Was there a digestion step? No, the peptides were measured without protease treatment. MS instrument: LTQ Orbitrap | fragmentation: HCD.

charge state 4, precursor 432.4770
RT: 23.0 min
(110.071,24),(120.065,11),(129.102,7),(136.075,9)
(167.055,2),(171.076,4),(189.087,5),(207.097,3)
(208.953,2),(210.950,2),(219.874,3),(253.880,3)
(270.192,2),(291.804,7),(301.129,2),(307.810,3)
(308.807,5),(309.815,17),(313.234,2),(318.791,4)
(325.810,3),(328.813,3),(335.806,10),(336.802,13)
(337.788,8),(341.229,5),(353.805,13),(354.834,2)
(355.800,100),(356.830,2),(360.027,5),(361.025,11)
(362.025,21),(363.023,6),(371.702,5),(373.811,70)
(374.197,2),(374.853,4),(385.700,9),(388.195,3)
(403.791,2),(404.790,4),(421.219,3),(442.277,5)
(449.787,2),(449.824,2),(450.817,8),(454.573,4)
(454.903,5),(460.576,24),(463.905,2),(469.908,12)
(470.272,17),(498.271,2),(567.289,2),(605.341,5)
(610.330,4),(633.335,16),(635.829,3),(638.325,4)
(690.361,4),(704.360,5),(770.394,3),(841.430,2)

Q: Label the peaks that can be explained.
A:
* 120.065 = y(1) +T
* 207.097 = y(2) +S
* 270.192 = b(2) +RL
* 341.229 = b(3) +A
* 470.272 = b(4) +E
* 633.335 = b(5) +Y
* 770.394 = b(6) +H
* 385.700 = b(6)^2
* 841.430 = b(7) +A
* 421.219 = b(7)^2
* 635.829 = b(11)^2
* 704.360 = b(12)^2 +H
* 469.908 = b(12)^3
* 189.087 = y(2)-18
* 313.234 = a(3)
* 442.277 = a(4)
* 605.341 = a(5)
* 110.071 = imm(H)
* 136.075 = imm(Y)

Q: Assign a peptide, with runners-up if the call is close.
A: {"RLAEYHAKATEHLST": "firm, 99%"}

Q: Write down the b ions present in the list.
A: b2, b3, b4, b5, b6, b7, b11 and b12.

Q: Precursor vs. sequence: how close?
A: The m/z calculates to 432.4772, so the error is -0.5 ppm.

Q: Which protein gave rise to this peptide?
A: Apolipoprotein A-I (APOA1, P02647), residues 212 to 226.

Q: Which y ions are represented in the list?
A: y1 and y2.